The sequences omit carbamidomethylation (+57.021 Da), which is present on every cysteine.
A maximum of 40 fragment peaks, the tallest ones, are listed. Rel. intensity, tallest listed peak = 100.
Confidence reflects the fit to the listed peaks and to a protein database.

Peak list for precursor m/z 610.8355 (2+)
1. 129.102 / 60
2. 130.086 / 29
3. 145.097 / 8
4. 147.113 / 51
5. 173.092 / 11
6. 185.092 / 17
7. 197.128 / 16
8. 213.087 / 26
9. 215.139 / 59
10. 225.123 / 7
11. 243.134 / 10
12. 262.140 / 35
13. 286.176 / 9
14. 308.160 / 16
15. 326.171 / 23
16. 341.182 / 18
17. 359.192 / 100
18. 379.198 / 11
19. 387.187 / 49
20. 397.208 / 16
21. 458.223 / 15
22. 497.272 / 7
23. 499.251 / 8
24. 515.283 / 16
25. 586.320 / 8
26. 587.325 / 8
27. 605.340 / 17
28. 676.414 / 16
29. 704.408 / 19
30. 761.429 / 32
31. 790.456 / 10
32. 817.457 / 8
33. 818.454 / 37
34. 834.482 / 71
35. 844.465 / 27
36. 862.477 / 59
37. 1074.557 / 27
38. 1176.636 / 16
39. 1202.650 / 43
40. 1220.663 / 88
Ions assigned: 129.102 -> y1-18 | 130.086 -> y1-17 | 147.113 -> y1 | 262.140 -> y2 | 341.182 -> y3-18 | 359.192 -> y3 | 499.251 -> y5-18 | 587.325 -> b5-18 | 605.340 -> b5 | 676.414 -> a6 | 704.408 -> b6 | 761.429 -> b7 | 834.482 -> a8 | 844.465 -> b8-18 | 862.477 -> b8 | 1074.557 -> b10 | 1220.663 -> precursor
Match: RVFTTVGTPDK - 0.99
PTMs: none; Elemental formula: C54H89N15O17; Calculated monoisotopic mass: 1219.6561 Da; Precursor mass error: +0.3 ppm; Bonds covered: 6 of 10; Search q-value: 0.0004; Neutral mass: 1219.656 Da; Cleavage: one end was not made by the enzyme; Order not shown by the fragments: R1-T5

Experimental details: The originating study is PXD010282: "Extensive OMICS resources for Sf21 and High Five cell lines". Species in the dataset: Spodoptera frugiperda and Trichoplusia ni. Conditions of this sample: strain: Sf21; material: cells; extract: tryptic peptides, high pH reversed-phase prefractionated; method: MaxQuant Andromeda peak list, HCD FTMS. The protease used was trypsin. Fragments with a clear isotope pattern were recalculated as singly charged ions.